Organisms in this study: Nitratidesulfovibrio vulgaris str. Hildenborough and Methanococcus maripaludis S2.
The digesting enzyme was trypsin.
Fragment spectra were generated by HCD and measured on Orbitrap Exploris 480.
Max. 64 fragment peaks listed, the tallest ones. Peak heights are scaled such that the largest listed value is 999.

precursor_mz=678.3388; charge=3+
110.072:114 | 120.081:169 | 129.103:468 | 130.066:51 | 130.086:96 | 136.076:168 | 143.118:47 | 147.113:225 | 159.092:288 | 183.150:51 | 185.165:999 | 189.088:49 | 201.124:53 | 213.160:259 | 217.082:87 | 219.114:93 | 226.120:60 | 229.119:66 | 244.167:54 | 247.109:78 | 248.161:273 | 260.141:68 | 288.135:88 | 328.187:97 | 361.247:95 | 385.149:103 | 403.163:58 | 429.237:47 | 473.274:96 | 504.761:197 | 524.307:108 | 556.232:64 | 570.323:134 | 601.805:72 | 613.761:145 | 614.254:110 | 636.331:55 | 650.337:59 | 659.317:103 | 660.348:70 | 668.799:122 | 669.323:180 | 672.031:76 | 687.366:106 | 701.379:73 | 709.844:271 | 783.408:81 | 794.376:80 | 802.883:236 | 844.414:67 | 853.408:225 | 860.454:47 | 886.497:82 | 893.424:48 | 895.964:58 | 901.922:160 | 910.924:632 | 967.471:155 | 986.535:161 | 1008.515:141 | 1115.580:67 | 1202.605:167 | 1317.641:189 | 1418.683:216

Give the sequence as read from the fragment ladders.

Precursor m/z = 678.3388, charge = 3+, neutral mass = 2031.995 Da.

From a start of water plus a proton (19.018), the y ions read from the C-terminal end:
y1 147.113: +128.095 = K
y2 248.161: +101.048 = T
y3 361.247: +113.086 = L/I
y4 524.307: +163.060 = Y
y5 687.366: +163.059 = Y
y? 986.535: +299.169 = a gap that fits L/I + W (order open)
y? 1115.580: +129.045 = E
y? 1202.605: +87.025 = S
y? 1317.641: +115.036 = D
y? 1418.683: +101.042 = T
Interval from the last y ion to the full peptide (MH+): 614.32 = an unassigned stretch

For the b series, read from the N-terminus and start from a proton (1.007):
b2 213.160: +212.153 = a gap that fits L/I + V (order open)
b3 328.187: +115.027 = D
b4 429.237: +101.050 = T

The complement of y 1418.683 lies 186.09 from b 429.237: W

Putting the steps together: <gap 212.153>DTWTDSE<gap 299.169>YYLTK. This is not a full sequence. L = Leu or Ile.

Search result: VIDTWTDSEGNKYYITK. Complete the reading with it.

212.153 = VI (calculated 212.152)
299.169 = GNK (calculated 299.159)
The whole peptide comes to 2031.979 Da, against 2031.995 measured.

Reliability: firm, 99%
Identified fragments:
  185.17 a2
  910.92 y15++
  129.10 y1-H2O
  159.09 imm W
  248.16 y2
  709.84 y12++
  213.16 b2
  802.88 y13++
  147.11 y1
  853.41 y14++
  1418.68 y12
  1317.64 y11
  136.08 imm Y
  1202.61 y10
  986.54 y8
  901.92 y15-H2O++
  967.47 y16++
  524.31 y4
  687.37 y5
  385.15 DTW-H2O internal
  659.32 y11++
  328.19 b3
  130.09 y1-NH3
  361.25 y3
  288.14 TW internal
  217.08 DT internal
  794.38 y13-NH3++
  601.81 y10++
  260.14 TW-CO internal
  844.41 y14-H2O++
  1115.58 y9
  229.12 ID internal
  403.16 DTW internal
  201.12 ID-CO internal
  189.09 DT-CO internal
  893.42 b15++
  429.24 b4